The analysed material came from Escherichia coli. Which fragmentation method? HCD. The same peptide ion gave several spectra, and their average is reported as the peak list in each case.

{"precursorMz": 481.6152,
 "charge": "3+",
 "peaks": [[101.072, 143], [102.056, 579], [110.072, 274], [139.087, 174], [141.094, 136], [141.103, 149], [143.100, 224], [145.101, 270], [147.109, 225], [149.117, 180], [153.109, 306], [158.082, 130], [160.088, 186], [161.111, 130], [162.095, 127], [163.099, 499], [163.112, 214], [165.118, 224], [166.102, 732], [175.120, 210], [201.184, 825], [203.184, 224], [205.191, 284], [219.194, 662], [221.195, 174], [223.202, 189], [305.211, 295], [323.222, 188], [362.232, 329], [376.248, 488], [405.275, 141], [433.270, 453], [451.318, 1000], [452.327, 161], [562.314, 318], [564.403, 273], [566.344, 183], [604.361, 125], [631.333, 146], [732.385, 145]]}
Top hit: (+304.21)-GAESTELK(+304.21)
P(correct): 0.99
Close rivals: none
Cleavages seen: 5 of 7
Stretches of unproven order: S4-E6
Peak labels: 451.32 (y1); 564.40 (y2); 362.23 (b1); 433.27 (b2); 562.31 (b3); 631.33 (b4-H2O); 732.39 (b5-H2O); 405.28 (a2); 102.06 (imm. E); 305.21 (whole tag); 452.33 (y1 M+1)